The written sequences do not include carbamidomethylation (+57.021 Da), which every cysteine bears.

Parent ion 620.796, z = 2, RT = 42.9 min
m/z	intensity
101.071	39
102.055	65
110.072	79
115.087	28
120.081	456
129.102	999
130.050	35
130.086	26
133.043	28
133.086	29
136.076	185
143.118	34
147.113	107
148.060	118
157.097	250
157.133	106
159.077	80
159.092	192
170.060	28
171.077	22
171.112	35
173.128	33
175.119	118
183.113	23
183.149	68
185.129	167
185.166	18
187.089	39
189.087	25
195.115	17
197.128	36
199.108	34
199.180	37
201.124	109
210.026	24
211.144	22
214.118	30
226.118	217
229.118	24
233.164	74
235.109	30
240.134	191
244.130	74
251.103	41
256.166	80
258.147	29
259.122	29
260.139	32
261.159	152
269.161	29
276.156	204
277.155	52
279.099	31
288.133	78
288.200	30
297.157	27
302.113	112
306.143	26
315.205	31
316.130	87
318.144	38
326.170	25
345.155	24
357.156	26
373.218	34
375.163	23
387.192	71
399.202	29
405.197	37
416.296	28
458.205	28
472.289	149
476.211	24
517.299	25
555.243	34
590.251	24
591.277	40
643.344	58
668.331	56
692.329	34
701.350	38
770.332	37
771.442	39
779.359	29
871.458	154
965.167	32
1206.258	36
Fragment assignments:
| m/z | ion |
|---|---|
| 148.060 | y1 |
| 276.156 | y2 |
| 405.197 | y3 |
| 591.277 | y4 |
| 692.329 | y5 |
| 779.359 | y6 |
| 157.097 | b2 |
| 244.130 | b3 |
| 130.050 | y1-H2O |
| 258.147 | y2-H2O |
| 387.192 | y3-H2O |
| 226.118 | b3-H2O |
| 297.157 | b4-H2O |
| 129.102 | a2 |
| 159.077 | int. SA |
| 171.077 | int. ST-H2O |
| 189.087 | int. ST |
| 235.109 | int. FS |
| 260.139 | int. TW-CO |
| 288.133 | int. TW |
| 306.143 | int. SAF |
| 316.130 | int. WE |
| 102.055 | Imm-E |
| 120.081 | Imm-F |
| 159.092 | Imm-W |
Top candidate: GVSAFSTWEKE (very high)
Elemental formula: C56H81N13O19; Share of listed intensity explained: 49%; Cleavage: one end was not made by the enzyme; Order not fixed by the main ion series: G1-V2, A4-F5

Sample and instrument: The sample under study is from Mus musculus. The study asks whether obesity and type 2 diabetes-like metabolic conditions increase glycation, glycoxidation and carbonylation of proteins in antigen presenting cells. Dendritic cells were isolated from leptin-deficient Ob/Ob mice and age-matched C57BL/6 controls in biological triplicates, and label-free bottom-up proteomics mapped redox-mediated post-translational modifications. enzyme=trypsin. Instrument for these spectra: Q Exactive HF.